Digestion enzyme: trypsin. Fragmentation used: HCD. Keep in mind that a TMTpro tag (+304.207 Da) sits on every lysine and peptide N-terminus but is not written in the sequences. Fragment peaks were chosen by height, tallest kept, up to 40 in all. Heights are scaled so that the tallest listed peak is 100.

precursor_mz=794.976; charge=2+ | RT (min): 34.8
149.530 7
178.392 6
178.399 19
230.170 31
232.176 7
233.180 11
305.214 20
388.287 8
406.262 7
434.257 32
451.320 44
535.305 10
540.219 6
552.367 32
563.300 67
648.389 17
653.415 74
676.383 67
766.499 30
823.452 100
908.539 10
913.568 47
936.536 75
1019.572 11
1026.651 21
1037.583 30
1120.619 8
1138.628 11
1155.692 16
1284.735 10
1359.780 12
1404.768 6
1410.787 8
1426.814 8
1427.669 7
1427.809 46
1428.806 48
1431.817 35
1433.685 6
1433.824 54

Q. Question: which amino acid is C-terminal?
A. Lysine, K.

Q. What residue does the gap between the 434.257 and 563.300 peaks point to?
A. The gap comes to 129.043. The residue that fits is glutamate (E), residue mass 129.043.

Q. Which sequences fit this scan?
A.
* EEIFITTK | firm

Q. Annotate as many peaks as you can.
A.
| m/z | ion |
|---|---|
| 305.214 | tag ion |
| 406.262 | a1 |
| 434.257 | b1 |
| 451.320 | y1 |
| 535.305 | a2 |
| 552.367 | y2 |
| 563.300 | b2 |
| 648.389 | a3 |
| 653.415 | y3 |
| 676.383 | b3 |
| 766.499 | y4 |
| 823.452 | b4 |
| 908.539 | a5 |
| 913.568 | y5 |
| 936.536 | b5 |
| 1019.572 | b6-H2O |
| 1026.651 | y6 |
| 1037.583 | b6 |
| 1120.619 | b7-H2O |
| 1138.628 | b7 |
| 1155.692 | y7 |